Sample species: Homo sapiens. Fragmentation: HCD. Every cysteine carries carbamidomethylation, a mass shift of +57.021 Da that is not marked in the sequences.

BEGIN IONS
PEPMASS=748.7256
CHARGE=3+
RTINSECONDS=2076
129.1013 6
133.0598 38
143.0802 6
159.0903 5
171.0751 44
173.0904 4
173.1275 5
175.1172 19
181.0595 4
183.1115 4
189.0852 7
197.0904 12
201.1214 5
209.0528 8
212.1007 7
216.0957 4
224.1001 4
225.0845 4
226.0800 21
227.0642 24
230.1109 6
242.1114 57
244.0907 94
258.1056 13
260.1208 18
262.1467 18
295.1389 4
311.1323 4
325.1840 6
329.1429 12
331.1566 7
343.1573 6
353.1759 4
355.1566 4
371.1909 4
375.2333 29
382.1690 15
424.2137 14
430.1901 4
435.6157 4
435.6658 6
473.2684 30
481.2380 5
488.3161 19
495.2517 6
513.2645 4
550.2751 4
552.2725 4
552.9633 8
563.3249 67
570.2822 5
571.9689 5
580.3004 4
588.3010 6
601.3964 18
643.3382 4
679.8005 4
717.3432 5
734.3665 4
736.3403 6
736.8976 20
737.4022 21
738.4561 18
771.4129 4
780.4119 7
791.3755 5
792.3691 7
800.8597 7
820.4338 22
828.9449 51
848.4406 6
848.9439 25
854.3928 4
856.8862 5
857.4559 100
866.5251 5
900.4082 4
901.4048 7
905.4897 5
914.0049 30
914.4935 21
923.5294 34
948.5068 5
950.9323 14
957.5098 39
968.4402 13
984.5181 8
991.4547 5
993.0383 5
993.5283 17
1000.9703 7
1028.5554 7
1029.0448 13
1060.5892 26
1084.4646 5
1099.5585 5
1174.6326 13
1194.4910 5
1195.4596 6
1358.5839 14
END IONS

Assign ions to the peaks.
| m/z | ion |
|---|---|
| 175.12 | y1 +R |
| 262.15 | y2 +S |
| 375.23 | y3 +L |
| 488.32 | y4 +I |
| 601.40 | y5 +L |
| 738.46 | y6 +H |
| 866.53 | y7 +Q |
| 923.53 | y8 +G |
| 1060.59 | y9 +H |
| 1174.63 | y10 +N |
| 736.90 | y13++ +GLQ |
| 780.41 | y14++ +S |
| 828.94 | y15++ +P |
| 857.46 | y16++ +G |
| 914.00 | y17++ +L |
| 957.51 | y18++ +S |
| 993.04 | y19++ +A |
| 1028.56 | y20++ +A |
| 189.09 | b2 +ST |
| 260.12 | b3 +A |
| 331.16 | b4 +A |
| 588.30 | b7 +SLG |
| 643.34 | y11-NH3++ |
| 771.41 | y14-H2O++ |
| 820.43 | y15-NH3++ |
| 848.44 | y16-H2O++ |
| 848.94 | y16-NH3++ |
| 905.49 | y17-NH3++ |
| 948.51 | y18-H2O++ |
| 984.52 | y19-NH3++ |
| 171.08 | b2-H2O |
| 242.11 | b3-H2O |
| 513.26 | b6-H2O |
| 570.28 | b7-H2O |
| 143.08 | internal-AA |
| 173.09 | internal-TA |
| 173.13 | internal-SL-CO |
| 183.11 | internal-SL-H2O |
| 201.12 | internal-SL |
| 212.10 | internal-AAS-H2O |
| 230.11 | internal-AAS |
| 737.40 | y13++ M+1 |

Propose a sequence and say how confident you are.
  STAASLGPSGLQNHGQHLILSR: 0.99